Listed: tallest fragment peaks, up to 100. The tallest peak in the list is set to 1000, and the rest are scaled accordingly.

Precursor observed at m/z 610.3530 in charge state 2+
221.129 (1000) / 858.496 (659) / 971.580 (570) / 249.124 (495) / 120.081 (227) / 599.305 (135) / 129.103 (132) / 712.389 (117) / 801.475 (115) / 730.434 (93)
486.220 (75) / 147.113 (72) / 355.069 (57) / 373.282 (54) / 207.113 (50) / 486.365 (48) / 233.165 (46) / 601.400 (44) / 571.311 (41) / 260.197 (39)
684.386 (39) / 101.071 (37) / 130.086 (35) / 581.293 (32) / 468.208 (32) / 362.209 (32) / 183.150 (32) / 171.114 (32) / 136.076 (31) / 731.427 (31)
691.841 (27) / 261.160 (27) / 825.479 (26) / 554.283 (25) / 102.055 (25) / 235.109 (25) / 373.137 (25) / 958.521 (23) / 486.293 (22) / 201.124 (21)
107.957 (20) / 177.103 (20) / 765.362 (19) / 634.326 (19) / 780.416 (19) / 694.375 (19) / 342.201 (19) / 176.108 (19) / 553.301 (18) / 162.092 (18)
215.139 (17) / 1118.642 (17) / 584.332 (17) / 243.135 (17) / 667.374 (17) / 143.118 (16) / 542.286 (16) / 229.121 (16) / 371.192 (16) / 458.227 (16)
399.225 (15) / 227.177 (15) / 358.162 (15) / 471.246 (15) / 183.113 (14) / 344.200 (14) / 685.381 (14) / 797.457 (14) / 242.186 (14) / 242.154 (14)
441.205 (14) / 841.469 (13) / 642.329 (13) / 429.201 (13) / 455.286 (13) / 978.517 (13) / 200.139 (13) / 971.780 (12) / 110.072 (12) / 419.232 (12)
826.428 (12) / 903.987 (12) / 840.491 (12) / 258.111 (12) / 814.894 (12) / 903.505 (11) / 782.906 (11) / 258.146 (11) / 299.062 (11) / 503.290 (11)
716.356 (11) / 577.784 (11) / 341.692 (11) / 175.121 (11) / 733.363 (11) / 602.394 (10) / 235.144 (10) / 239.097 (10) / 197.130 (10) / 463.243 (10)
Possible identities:
* TFLGAEDLLIK | tentative, 50%
* TFLGAEDLLLK | tentative, 50%
Measured neutral mass: 1218.691 Da
Peaks accounted for (top candidate):
m/z 102.055: imm(E)
m/z 120.081: imm(F)
m/z 129.103: y1-H2O+
m/z 130.086: y1-NH3+
m/z 143.118: LG-CO internal
m/z 147.113: y1+
m/z 171.114: LG internal
m/z 201.124: DL-CO internal
m/z 221.129: a2+
m/z 227.177: LL internal
m/z 229.121: DL internal
m/z 233.165: FL-CO internal
m/z 242.186: y2-H2O+
m/z 249.124: b2+
m/z 258.111: GAE internal
m/z 260.197: y2+
m/z 261.160: FL internal
m/z 342.201: DLL internal
m/z 344.200: b3-H2O+
m/z 358.162: EDL internal
m/z 362.209: b3+
m/z 371.192: LGAE internal
m/z 373.137: GAED internal
m/z 373.282: y3+
m/z 419.232: b4+
m/z 429.201: AEDL internal
m/z 455.286: DLLI internal
m/z 471.246: EDLL internal
m/z 486.293: y9++
m/z 486.365: y4+
m/z 601.400: y5+
m/z 730.434: y6+
m/z 801.475: y7+
m/z 840.491: y8-H2O+
m/z 841.469: y8-NH3+
m/z 858.496: y8+
m/z 971.580: y9+
m/z 1118.642: y10+

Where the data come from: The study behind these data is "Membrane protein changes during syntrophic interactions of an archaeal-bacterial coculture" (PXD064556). Species in the dataset: Nitratidesulfovibrio vulgaris str. Hildenborough and Methanococcus maripaludis S2. Experimental condition: treatment: monoculture; material: whole cells; medium: CCMA medium, anaerobic, 37 °C; time: stationary phase. Digested with trypsin. Setup: Orbitrap Exploris 480, HCD.